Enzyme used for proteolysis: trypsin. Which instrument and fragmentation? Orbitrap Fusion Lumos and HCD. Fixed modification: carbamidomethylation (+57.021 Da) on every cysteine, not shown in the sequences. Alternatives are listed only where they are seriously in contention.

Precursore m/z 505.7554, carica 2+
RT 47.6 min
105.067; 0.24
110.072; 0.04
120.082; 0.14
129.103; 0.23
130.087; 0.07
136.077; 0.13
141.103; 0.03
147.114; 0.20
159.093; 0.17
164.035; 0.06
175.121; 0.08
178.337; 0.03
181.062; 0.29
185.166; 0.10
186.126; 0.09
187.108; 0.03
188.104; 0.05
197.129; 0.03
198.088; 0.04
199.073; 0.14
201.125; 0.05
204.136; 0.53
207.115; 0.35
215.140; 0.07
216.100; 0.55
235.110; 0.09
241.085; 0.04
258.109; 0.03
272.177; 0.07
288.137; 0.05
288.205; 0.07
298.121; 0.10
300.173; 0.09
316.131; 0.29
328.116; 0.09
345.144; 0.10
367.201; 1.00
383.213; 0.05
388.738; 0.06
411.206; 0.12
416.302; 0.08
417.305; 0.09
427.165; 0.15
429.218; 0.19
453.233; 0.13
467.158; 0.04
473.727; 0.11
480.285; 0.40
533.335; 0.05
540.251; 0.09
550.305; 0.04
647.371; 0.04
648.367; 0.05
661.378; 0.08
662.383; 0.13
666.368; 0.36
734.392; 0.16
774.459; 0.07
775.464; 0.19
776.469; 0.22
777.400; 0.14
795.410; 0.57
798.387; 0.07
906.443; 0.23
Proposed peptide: SQEWLYGK
Posterior probability: 99%
Mods: none | Mass error: +9.2 ppm | Bonds covered: 6 of 7 | Precursor neutral mass: 1009.496 Da
Explained peaks:
ion	m/z
y(1)	147.114
y(2)	204.136
y(3)	367.201
y(4)	480.285
y(5)	666.368
y(6)	795.410
b(2)	216.100
b(3)	345.144
y(1)-H2O	129.103
y(1)-NH3	130.087
y(2)-H2O	186.126
y(2)-NH3	187.108
y(6)-H2O	777.400
y(7)-NH3	906.443
y(7)-H2O(2+)	453.233
b(2)-H2O	198.088
b(2)-NH3	199.073
b(3)-NH3	328.116
a(2)	188.104
int. QE	258.109
int. WL-CO	272.177
int. EW-CO	288.137
int. EW-H2O	298.121
int. WL	300.173
int. EW	316.131
int. EWL-H2O	411.206
int. EWL	429.218
imm(Y)	136.077
imm(W)	159.093